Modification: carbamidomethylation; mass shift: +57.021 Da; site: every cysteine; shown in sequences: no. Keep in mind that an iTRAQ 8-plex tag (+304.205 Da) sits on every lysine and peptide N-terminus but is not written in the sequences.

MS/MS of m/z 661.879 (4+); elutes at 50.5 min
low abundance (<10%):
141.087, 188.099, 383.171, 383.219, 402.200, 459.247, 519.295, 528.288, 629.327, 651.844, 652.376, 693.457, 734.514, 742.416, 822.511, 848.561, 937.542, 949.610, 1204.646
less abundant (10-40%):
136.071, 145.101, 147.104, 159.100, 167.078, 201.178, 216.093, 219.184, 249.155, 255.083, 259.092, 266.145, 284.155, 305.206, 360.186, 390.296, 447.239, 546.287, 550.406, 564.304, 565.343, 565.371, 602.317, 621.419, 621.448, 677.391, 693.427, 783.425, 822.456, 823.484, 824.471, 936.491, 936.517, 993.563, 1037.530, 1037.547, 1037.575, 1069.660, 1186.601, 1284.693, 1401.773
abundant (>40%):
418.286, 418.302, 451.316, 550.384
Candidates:
1. LFQENTPSVVYITNLAVK (prob. 0.99)
Modifications: only the fixed ones; Elemental formula: C108[13C]14H198N28[15N]2O34; Theoretical neutral mass: 2643.5097 Da; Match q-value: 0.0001; Neutral mass: 2643.487 Da
Assignments:
ion	m/z
y1	451.316
y2	550.384
y3	621.419
y4	734.514
y5	848.561
y6	949.610
b1	418.302
b2	565.371
b3	693.427
b4	822.456
b5	936.517
b6	1037.547
b8-NH3	1204.646
b10-H2O	1401.773
a1	390.296

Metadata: Taxonomy: Arachis hypogaea. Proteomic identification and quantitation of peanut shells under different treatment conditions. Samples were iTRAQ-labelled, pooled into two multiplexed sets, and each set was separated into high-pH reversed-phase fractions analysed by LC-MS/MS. Sample conditions: run type: fraction series; material: shell; extract: high-pH reversed-phase peptide fraction; itraq channels: mixed treatment conditions. Digest: trypsin. The peptides were measured on TripleTOF 5600.